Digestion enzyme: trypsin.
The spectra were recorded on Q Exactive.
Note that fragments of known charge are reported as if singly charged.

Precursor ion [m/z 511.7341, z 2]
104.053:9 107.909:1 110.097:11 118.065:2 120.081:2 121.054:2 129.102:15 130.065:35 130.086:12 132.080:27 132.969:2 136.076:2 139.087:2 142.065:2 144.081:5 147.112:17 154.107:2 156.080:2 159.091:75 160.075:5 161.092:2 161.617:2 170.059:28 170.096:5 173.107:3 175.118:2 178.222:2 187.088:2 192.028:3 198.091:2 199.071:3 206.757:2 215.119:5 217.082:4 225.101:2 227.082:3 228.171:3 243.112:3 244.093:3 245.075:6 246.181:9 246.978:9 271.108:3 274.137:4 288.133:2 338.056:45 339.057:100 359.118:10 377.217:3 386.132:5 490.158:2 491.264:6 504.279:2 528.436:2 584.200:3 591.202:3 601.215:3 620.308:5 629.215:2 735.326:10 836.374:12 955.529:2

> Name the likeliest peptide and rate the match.
WTDENMVK [confident]

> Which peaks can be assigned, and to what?
104.053 = M immonium, 129.102 = y1-18, 130.086 = y1-17, 147.112 = y1, 159.091 = W immonium, 228.171 = y2-18, 246.181 = y2, 288.133 = b2, 359.118 = int. DEN, 377.217 = y3, 490.158 = int. DENM, 491.264 = y4, 620.308 = y5, 629.215 = b5-17, 735.326 = y6, 836.374 = y7

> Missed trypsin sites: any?
It has none.